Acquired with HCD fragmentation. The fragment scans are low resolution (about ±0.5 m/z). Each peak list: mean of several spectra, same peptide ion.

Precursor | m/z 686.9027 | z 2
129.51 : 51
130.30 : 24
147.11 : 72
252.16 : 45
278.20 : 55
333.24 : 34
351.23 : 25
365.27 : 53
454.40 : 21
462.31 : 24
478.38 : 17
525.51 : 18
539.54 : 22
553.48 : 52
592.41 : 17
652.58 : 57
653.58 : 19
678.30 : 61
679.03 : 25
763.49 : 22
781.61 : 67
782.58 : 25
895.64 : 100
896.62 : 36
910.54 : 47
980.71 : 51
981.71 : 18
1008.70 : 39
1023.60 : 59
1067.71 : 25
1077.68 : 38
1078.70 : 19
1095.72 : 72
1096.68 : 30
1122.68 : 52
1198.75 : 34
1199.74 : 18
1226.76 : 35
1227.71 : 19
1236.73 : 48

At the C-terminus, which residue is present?
K, that is, lysine.

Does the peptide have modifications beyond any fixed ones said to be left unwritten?
Nope.

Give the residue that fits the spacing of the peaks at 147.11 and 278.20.
Difference 131.09, in line with methionine (M) (residue mass 131.04).

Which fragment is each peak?
* 147.11 = y1
* 252.16 = b2-H2O
* 278.20 = y2
* 365.27 = y3
* 454.40 = b4
* 478.38 = y4
* 525.51 = a5
* 539.54 = b10-H2O²⁺
* 553.48 = b5
* 592.41 = y5
* 652.58 = b6
* 653.58 = b6+i
* 678.30 = parent-H2O²⁺
* 763.49 = b7-H2O
* 781.61 = b7
* 782.58 = b7+i
* 895.64 = b8
* 896.62 = b8+i
* 1008.70 = b9
* 1067.71 = a10
* 1077.68 = b10-H2O
* 1095.72 = b10
* 1096.68 = b10+i
* 1226.76 = b11
* 1227.71 = b11+i

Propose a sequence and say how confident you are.
RLAIVVENLSMK, 99%

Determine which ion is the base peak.
The signal at m/z 895.64 corresponds to b8, namely the first 8 residues (RLAIVVEN), charge 1+.

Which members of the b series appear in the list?
b4, b5, b6, b7, b8, b9, b10 and b11.

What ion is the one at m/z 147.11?
The signal at m/z 147.11 corresponds to y1, namely the last residue (K), charge 1+.

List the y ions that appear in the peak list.
y1, y2, y3, y4 and y5.